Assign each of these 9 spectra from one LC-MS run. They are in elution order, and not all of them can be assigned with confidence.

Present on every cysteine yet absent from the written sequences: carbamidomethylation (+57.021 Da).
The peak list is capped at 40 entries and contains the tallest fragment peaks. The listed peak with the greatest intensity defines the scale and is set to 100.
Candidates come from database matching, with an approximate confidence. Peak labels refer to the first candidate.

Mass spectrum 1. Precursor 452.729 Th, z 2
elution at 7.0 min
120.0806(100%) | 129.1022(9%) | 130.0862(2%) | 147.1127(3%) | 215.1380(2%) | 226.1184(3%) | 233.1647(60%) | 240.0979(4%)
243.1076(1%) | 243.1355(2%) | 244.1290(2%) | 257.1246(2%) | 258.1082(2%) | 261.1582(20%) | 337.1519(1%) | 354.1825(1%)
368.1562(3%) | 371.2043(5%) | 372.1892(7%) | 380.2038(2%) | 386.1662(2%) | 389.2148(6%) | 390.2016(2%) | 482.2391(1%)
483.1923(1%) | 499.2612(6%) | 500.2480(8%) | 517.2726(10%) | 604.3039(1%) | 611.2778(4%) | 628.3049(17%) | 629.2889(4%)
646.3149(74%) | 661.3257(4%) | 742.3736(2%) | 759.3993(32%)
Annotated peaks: 517.27 (y5), 604.30 (y6), 661.33 (y7), 244.13 (b3), 499.26 (y5-H2O), 500.25 (y5-NH3), 742.37 (y8-H2O), 372.19 (y8-NH3 2+), 226.12 (b3-H2O)
Proposed peptide: GSVGSLDGGR [probable]
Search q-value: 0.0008

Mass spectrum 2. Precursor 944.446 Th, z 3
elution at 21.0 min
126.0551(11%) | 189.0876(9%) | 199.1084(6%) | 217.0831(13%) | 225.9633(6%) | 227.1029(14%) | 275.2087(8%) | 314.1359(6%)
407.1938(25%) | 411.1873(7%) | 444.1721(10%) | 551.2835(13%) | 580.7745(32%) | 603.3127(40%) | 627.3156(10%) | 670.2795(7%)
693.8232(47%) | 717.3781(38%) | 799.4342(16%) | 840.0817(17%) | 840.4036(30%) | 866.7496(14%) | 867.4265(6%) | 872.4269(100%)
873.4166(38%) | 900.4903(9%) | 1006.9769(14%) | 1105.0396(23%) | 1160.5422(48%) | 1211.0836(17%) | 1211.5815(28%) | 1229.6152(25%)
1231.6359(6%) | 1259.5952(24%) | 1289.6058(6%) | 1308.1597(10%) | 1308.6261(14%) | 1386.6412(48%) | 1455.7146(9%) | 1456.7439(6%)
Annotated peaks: 275.21 (y2), 717.38 (y6), 1160.54 (y11), 580.77 (y11 2+), 1289.61 (y12), 1386.64 (y13), 693.82 (y13 2+), 1006.98 (y19 2+), 1105.04 (y21 2+), 1211.08 (y23 2+), 1259.60 (y24 2+), 872.43 (y25 3+), 217.08 (b2), 314.14 (b3), 411.19 (b4), 189.09 (a2), 199.11 (int(EP-CO)), 227.10 (int(EP)), 407.19 (int(PPPD)), 444.17 (int(PSSGD)), 603.31 (int(PPPDPV)), 627.32 (int(PVTNSQ)), 1211.58 (y23 2+ 13C)
Proposed peptide: SEPPPDPVPVTNSQPEPSSGDPETDKK [probable]
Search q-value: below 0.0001

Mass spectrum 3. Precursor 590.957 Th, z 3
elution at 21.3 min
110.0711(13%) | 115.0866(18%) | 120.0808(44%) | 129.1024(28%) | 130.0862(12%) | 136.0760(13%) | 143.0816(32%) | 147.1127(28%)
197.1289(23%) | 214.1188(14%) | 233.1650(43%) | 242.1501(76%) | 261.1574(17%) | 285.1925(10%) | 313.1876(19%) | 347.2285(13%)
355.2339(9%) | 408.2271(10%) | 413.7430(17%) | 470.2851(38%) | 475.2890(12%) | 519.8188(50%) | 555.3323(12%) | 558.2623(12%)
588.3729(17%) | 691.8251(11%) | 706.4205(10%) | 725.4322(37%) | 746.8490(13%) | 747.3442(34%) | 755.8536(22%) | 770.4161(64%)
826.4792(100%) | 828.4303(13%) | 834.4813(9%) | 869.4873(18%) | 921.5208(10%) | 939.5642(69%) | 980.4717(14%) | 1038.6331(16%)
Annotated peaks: 147.11 (y1), 691.83 (y12 2+), 755.85 (y13 2+), 261.16 (b2), 129.10 (y1-H2O), 130.09 (y1-NH3), 746.85 (y13-H2O 2+), 747.34 (y13-NH3 2+), 233.17 (a2), 110.07 (immonium H), 120.08 (immonium F)
Proposed peptide: FIQDNAAHSFLNEHK [uncertain]
Likely also present: AAVITHLQSLK [z=2] - 143.08 (b2), 242.15 (b3), 347.23 (y3), 355.23 (b4), 475.29 (y4), 588.37 (y5), 706.42 (b7), 725.43 (y6), 826.48 (y7), 834.48 (b8), 921.52 (b9), 939.56 (y8), 1038.63 (y9)

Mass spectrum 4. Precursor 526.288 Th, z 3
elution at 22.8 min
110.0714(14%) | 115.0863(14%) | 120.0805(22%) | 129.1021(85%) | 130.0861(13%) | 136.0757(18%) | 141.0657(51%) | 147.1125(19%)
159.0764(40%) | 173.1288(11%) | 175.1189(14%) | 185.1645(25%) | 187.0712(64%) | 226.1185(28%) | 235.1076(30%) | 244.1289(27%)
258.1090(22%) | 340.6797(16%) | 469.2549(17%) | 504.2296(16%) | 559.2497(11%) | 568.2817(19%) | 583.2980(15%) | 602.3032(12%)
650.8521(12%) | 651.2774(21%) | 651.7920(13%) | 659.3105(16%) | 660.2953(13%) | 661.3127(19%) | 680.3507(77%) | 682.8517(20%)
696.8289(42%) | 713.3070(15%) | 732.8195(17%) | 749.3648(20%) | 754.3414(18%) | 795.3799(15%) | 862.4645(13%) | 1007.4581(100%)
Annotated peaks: 147.11 (y1), 862.46 (y7), 682.85 (y11 2+), 602.30 (b5), 129.10 (y1-H2O), 130.09 (y1-NH3), 650.85 (y11-CH4SO 2+), 185.16 (a2), 110.07 (immonium H)
Proposed peptide: LVHDHLLQM[+15.9949]DLVK [probable]
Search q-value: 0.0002; Organism: Scophthalmus maximus

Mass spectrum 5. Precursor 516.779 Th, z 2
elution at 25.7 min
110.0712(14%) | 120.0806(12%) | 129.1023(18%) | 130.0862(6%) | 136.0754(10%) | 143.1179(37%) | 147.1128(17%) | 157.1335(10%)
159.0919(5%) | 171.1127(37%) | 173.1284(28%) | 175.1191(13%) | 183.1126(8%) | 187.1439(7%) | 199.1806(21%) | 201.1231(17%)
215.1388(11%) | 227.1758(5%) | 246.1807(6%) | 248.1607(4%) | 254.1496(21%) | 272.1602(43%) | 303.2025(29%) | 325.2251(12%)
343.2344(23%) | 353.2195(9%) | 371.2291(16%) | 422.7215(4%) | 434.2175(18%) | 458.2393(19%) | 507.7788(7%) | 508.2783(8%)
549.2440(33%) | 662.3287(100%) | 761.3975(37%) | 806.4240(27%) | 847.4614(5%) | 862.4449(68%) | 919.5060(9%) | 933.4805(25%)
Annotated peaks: 175.12 (y1), 434.22 (y3), 549.24 (y4), 662.33 (y5), 761.40 (y6), 862.44 (y7), 933.48 (y8), 171.11 (b2), 272.16 (b3), 371.23 (b4), 422.72 (y7-H2O 2+), 458.24 (y8-H2O 2+), 254.15 (b3-H2O), 353.22 (b4-H2O), 143.12 (a2), 343.23 (a4), 507.78 (precursor-H2O 2+), 173.13 (int(TV-CO)), 183.11 (int(TV-H2O)), 201.12 (int(TV)), 508.28 (precursor-H2O 2+ 13C)
Proposed peptide: VATVLDQMR [secure]
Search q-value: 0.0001

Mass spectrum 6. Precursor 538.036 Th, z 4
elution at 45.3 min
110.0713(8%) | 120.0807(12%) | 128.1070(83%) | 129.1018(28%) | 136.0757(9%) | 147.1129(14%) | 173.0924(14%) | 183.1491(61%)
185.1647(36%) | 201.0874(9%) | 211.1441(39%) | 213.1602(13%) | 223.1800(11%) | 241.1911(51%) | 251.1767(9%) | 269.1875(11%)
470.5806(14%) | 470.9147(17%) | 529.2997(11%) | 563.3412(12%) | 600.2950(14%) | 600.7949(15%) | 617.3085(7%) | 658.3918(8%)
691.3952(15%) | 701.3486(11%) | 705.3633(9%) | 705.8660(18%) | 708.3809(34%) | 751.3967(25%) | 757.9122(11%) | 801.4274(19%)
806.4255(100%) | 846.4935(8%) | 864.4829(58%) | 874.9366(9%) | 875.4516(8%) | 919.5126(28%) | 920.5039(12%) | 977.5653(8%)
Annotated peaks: 147.11 (y1), 846.49 (y7), 708.38 (y12 2+), 757.91 (y13 2+), 801.43 (y14 2+), 874.94 (y15 2+), 617.31 (y16 3+), 213.16 (b2), 129.10 (y1-H2O), 185.16 (a2), 110.07 (immonium H), 120.08 (immonium F)
Proposed peptide: VLSTM[+15.9949]SVGFDHLSLEELKK [probable]
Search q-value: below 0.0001

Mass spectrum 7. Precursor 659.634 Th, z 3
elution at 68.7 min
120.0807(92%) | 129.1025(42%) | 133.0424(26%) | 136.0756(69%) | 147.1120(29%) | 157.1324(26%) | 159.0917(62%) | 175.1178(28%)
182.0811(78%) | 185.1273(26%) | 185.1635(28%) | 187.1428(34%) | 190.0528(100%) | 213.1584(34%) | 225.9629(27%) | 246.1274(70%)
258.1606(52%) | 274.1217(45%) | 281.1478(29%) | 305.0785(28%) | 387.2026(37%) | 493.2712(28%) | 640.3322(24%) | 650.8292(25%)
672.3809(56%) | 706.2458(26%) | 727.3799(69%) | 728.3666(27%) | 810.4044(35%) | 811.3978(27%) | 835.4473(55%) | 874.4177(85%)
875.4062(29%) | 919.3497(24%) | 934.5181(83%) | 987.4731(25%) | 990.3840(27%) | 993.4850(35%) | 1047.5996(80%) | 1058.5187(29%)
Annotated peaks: 147.11 (y1), 493.27 (y4), 640.33 (y5), 727.38 (y6), 874.42 (y7), 987.47 (y8), 1058.52 (y9), 919.35 (b8), 990.38 (b9), 129.10 (y1-H2O), 810.40 (y7-CH4SO), 258.16 (a2), 120.08 (immonium F), 133.04 (immonium C(cam)), 159.09 (immonium W)
Proposed peptide: WVSDECAAAIM[+15.9949]SFFQAK [probable]
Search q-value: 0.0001

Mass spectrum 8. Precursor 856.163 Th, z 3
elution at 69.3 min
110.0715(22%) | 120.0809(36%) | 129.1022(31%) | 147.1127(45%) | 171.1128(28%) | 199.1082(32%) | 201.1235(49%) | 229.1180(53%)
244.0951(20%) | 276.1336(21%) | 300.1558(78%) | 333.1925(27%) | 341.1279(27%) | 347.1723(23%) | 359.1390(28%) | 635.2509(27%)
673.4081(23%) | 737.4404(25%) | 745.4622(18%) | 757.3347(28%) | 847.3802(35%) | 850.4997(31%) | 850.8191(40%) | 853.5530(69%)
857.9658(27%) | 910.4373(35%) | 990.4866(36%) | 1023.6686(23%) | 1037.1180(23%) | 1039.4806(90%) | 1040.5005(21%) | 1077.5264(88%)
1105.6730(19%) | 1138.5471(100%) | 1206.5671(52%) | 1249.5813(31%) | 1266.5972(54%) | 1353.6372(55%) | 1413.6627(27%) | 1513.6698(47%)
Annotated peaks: 147.11 (y1), 853.55 (y8), 1023.67 (y10), 745.46 (y14 2+), 1037.12 (y19 2+), 1105.67 (y20 2+), 737.44 (y20 3+), 244.10 (b2), 129.10 (y1-H2O), 850.50 (precursor-NH3 3+), 110.07 (immonium H)
Proposed peptide: NELHNLLDKPQLQGIPILVLGNK [probable]
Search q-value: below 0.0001
Likely also present: DIAFQVEDCDFLIK [z=2] - 229.12 (b2), 300.16 (b3), 910.44 (y7), 1039.48 (y8), 1138.55 (y9)

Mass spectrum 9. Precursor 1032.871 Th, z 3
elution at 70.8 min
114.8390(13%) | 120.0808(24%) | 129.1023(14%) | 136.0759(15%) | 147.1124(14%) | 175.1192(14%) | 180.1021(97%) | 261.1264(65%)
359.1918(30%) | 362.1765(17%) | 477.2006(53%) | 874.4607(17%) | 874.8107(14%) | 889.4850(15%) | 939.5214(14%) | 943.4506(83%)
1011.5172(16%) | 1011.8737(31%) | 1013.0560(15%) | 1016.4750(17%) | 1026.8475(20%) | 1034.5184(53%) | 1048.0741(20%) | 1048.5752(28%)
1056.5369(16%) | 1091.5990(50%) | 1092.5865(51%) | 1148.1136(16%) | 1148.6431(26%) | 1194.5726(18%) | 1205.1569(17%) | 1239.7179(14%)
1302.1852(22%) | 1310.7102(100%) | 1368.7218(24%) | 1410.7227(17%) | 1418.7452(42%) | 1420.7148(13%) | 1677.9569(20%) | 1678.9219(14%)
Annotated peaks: 147.11 (y1), 359.19 (y3), 180.10 (y3 2+), 943.45 (y8), 1056.54 (y9), 889.49 (y16 2+), 1048.07 (y19 2+), 1091.60 (y20 2+), 1148.11 (y21 2+), 1205.16 (y22 2+), 1310.71 (y24 2+), 1418.75 (y26 2+), 261.13 (b2), 362.18 (b3), 477.20 (b4), 129.10 (y1-H2O), 1302.19 (y24-NH3 2+), 1026.85 (precursor-H2O 3+), 120.08 (immonium F), 1048.58 (y19 2+ 13C)
Proposed peptide: LM[+15.9949]TDPNNLSAFVNRPALGILPPENFPDK [probable]
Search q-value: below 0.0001; Organism: Scophthalmus maximus

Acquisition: Taxon: Scophthalmus maximus. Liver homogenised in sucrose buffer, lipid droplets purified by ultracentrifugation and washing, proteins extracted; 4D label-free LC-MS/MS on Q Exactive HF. Enzyme: trypsin. Instrument and fragmentation method: Q Exactive HF, HCD.